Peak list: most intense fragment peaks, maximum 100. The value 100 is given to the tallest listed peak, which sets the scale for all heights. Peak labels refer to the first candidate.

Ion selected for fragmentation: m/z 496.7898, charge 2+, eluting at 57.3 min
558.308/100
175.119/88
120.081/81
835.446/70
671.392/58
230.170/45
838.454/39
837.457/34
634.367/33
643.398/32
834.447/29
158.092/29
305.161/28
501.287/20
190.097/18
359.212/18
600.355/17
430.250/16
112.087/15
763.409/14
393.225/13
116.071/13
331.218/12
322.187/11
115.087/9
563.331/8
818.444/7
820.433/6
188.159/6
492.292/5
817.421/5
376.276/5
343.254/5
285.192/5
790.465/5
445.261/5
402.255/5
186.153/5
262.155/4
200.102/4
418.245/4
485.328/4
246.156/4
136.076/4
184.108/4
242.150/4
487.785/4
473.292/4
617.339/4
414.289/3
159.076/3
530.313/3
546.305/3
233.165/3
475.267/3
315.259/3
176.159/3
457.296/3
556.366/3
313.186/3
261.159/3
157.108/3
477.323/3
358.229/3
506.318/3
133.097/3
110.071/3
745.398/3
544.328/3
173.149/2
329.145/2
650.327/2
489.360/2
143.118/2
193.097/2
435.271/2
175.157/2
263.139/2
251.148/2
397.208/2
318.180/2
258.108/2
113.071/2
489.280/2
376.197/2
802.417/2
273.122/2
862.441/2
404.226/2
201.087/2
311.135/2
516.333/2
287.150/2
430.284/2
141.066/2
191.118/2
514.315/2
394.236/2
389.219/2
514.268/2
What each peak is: 175.119 y1 +R, 322.187 y2 +F, 435.271 y3 +L, 492.292 y4 +G, 563.331 y5 +A, 634.367 y6 +A, 359.212 b1 +[+229.1629]-E, 430.250 b2 +A, 501.287 b3 +A, 558.308 b4 +G, 671.392 b5 +L, 157.108 y1-H2O, 158.092 y1-NH3, 305.161 y2-NH3, 418.245 y3-NH3, 475.267 y4-NH3, 546.305 y5-NH3, 617.339 y6-NH3, 331.218 a1, 402.255 a2, 473.292 a3, 530.313 a4, 643.398 a5, 487.785 parent-H2O++, 200.102 int. AAG, 233.165 int. LF-CO, 242.150 int. AGL, 261.159 int. LF, 313.186 int. AAGL, 318.180 int. GLF, 389.219 int. AGLF, 112.087 imm(R-NH3), 120.081 imm(F), 230.170 tag ion
Top hit: [+229.1629]-EAAGLFR
P(correct): 0.99
Modified residues: a TMT 6/10/11-plex tag on the N-terminus | Calculated mass: 991.5654 Da | Backbone bonds with an ion: 6 of 6 | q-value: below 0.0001 | From protein: CCR4-NOT transcription complex subunit 11 (CNOT11, Q9UKZ1) | Species: Homo sapiens | Observed mass: 991.565 Da | Order taken from the database: none

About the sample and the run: Organism of origin: Homo sapiens. Sample conditions: strain: HEK293; material: cell lysate; treatment: anti-myc co-immunoprecipitation (PMP22 bait); extract: anti-myc immunoprecipitate; method: TMT 6-plex, MudPIT LC-MS/MS. Peptides were generated by digestion with trypsin. Fragmentation = HCD.